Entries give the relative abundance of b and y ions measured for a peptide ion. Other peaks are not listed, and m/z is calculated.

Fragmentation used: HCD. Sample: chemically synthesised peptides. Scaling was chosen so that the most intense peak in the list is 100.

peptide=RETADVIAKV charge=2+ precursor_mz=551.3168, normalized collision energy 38
```text
246.181[24] "y2"
317.218[8] "y3"
336.669[1] "b6^2+"
387.199[1] "b3"
458.236[3] "b4"
573.263[100] "b5"
672.331[89] "b6"
785.415[48] "b7"
856.452[39] "b8"
984.547[2] "b9"
```

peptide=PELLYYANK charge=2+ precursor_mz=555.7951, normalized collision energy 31
```text
147.113[26] "y1"
227.103[100] "b2"
261.156[26] "y2"
332.193[22] "y3"
340.187[62] "b3"
453.271[17] "b4"
495.256[31] "y4"
616.334[11] "b5"
658.320[50] "y5"
771.404[47] "y6"
779.397[6] "b6"
850.435[4] "b7"
884.488[69] "y7"
1013.530[38] "y8"
```

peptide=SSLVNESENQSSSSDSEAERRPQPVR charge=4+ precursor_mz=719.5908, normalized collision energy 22
```text
175.071[1] "b2"
288.155[12] "b3"
387.224[11] "b4"
501.267[2] "b5"
630.309[3] "b6"
677.326[6] "y18^3+"
720.341[100] "y19^3+"
749.351[31] "y20^3+"
792.365[15] "y21^3+"
793.021[11] "b22^3+"
830.380[67] "y22^3+"
863.403[21] "y23^3+"
901.097[4] "y24^3+"
```

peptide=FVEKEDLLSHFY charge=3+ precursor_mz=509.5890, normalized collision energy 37
```text
182.081[35] "y1"
247.144[44] "b2"
329.150[69] "y2"
374.679[5] "b6^2+"
376.187[11] "b3"
466.208[100] "y3"
504.282[6] "b4"
553.241[96] "y4"
576.290[21] "y9^2+"
599.809[3] "b10^2+"
633.324[14] "b5"
640.812[6] "y10^2+"
666.325[44] "y5"
690.346[2] "y11^2+"
748.351[54] "b6"
779.409[26] "y6"
861.435[15] "b7"
894.436[24] "y7"
974.519[2] "b8"
1023.478[30] "y8"
1061.551[2] "b9"
1151.573[10] "y9"
1280.616[3] "y10"
```

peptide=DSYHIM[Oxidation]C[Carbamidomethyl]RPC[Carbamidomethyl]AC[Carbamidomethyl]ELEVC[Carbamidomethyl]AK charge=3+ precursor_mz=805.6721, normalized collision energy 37
```text
147.113[64] "y1"
203.066[6] "b2"
218.150[68] "y2"
378.181[89] "y3"
477.249[45] "y4"
503.188[100] "b4"
606.292[16] "y5"
616.273[35] "b5"
668.765[7] "b10^2+"
704.284[9] "b11^2+"
719.376[10] "y6"
746.839[5] "y12^2+"
763.308[7] "b6"
784.299[19] "b12^2+"
826.854[7] "y13^2+"
848.820[55] "b13^2+"
900.372[13] "y14^2+"
905.362[29] "b14^2+"
956.914[13] "y15^2+"
969.884[36] "b15^2+"
1336.569[13] "y11"
```

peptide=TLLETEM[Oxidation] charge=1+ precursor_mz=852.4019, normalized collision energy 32
```text
166.053[100] "y1"
215.139[97] "b2"
295.096[30] "y2"
328.223[31] "b3"
396.144[48] "y3"
457.266[20] "b4"
525.186[9] "y4"
558.313[9] "b5"
638.270[13] "y5"
```

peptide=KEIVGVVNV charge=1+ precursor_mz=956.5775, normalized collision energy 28
```text
232.129[6] "y2"
258.145[8] "b2"
371.229[10] "b3"
470.297[40] "b4"
527.319[17] "b5"
586.356[13] "y6"
626.387[100] "b6"
725.456[87] "b7"
839.499[25] "b8"
```

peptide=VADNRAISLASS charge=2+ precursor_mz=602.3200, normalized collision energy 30
```text
106.050[22] "y1"
171.113[17] "b2"
193.082[99] "y2"
264.119[18] "y3"
286.140[5] "b3"
314.164[3] "b6^2+"
370.706[5] "b7^2+"
377.203[5] "y4"
414.222[26] "b8^2+"
464.235[7] "y5"
470.764[18] "b9^2+"
506.283[9] "b10^2+"
549.799[12] "b11^2+"
556.284[8] "b5"
627.321[24] "b6"
740.405[58] "b7"
827.437[69] "b8"
918.500[4] "y9"
940.521[77] "b9"
1011.558[100] "b10"
1033.527[13] "y10"
1098.590[6] "b11"
1104.564[7] "y11"
```

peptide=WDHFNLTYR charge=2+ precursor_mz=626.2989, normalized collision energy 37
```text
175.119[25] "y1"
302.114[1] "b2"
338.182[7] "y2"
439.172[14] "b3"
439.230[12] "y3"
475.746[28] "y7^2+"
533.259[4] "y8^2+"
552.314[14] "y4"
586.241[2] "b4"
666.357[66] "y5"
700.284[2] "b5"
813.425[100] "y6"
950.484[21] "y7"
1065.511[12] "y8"
```